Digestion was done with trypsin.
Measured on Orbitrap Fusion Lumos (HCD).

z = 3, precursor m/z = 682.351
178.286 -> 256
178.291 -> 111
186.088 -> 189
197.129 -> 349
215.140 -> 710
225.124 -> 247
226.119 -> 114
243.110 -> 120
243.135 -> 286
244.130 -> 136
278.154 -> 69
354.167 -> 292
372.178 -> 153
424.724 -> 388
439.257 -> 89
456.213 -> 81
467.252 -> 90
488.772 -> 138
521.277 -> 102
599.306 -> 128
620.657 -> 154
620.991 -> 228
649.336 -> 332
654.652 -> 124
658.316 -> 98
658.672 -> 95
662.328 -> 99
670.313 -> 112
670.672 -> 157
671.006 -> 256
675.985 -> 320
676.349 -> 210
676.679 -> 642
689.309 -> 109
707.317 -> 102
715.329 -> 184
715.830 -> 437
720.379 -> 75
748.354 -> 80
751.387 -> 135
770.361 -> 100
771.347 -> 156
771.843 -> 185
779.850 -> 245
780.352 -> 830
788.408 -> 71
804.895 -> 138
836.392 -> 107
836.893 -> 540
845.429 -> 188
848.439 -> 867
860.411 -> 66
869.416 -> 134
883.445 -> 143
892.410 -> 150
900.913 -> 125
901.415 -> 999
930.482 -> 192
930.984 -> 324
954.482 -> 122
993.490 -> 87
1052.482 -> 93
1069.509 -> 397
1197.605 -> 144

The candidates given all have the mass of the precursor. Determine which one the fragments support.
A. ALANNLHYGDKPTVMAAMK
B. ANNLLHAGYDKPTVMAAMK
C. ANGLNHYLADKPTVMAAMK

Choose C, ANGLNHYLADKPTVMAAMK.

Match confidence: very high
Ions assigned:
186.088  b_2
243.110  b_3
278.154  y_2
424.724  y_8²⁺
488.772  y_9²⁺
599.306  b_11²⁺
620.657  y_17³⁺
620.991  y_17³⁺ isotope
658.672  y_18³⁺
676.349  p-H2O³⁺
676.679  p-NH3³⁺
751.387  y_7
770.361  b_7
788.408  y_14²⁺
804.895  b_15-NH3²⁺
845.429  y_15²⁺
848.439  y_8
883.445  b_8
930.482  y_17²⁺
930.984  y_17²⁺ isotope
954.482  b_9
1052.482  b_10-NH3
1069.509  b_10
1197.605  b_11